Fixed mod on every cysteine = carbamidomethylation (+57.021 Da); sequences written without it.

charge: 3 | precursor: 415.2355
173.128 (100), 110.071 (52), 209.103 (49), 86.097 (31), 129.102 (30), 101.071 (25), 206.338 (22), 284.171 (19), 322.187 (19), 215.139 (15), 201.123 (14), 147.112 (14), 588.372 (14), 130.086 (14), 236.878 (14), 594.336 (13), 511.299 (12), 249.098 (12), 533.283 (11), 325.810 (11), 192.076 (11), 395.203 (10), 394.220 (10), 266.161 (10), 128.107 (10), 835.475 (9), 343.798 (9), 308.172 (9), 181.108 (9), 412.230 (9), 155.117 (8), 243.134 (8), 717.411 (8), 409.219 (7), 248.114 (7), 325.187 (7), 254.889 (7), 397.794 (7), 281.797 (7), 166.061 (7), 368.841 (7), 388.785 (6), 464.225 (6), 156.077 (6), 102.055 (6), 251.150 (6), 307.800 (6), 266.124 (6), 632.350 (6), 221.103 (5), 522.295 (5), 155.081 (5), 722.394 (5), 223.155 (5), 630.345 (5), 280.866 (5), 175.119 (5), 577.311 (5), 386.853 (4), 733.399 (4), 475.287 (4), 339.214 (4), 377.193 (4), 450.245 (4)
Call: TVAHIQT[-18.0106]VQHK, 0.90
PTMs: dehydration on T7 | Molecular formula: C55H90N18O15 | Theoretical neutral mass: 1242.6833 Da | Error: +1.1 ppm | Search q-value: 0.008 | Protein: Long-chain specific acyl-CoA dehydrogenase, mitochondrial (Acadl, P51174) | Species: Mus musculus | Measured neutral mass: 1242.685 Da | Order not shown by the fragments: T1-V2, A3-H4
Fragment ions: L/I immonium (86.097); Q immonium (101.071); H immonium (110.071); y1-H2O (129.102); y1-NH3 (130.086); y1 (147.112); a2 (173.128); internal AH-CO (181.108); b2 (201.123); internal AH (209.103); internal HI-CO (223.155); internal HI (251.150); internal QH (266.124); y2-H2O (266.161); y2 (284.171); internal VAH (308.172); internal AHI (322.187); internal IQT[-18.0106] (325.187); y3-H2O (394.220); y3-NH3 (395.203); b4 (409.219); y3 (412.230); internal AHIQ (450.245); y4 (511.299); y5-NH3 (577.311); y5 (594.336); b6-H2O (632.350); y6 (722.394); b7 (733.399); y7 (835.475)

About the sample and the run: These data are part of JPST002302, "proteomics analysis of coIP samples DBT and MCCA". Sample origin: Mus musculus. Heart lysates in RIPA buffer immunoprecipitated with anti-DBT, anti-MCCA or IgG on protein G beads; tryptic peptides analysed label-free by nanoLC C18 on Q Exactive HF, positive ESI, data-dependent acquisition. Recorded for this sample: genotype: wild type; treatment: IgG control pull-down. Digest: trypsin. Fragmentation type: HCD.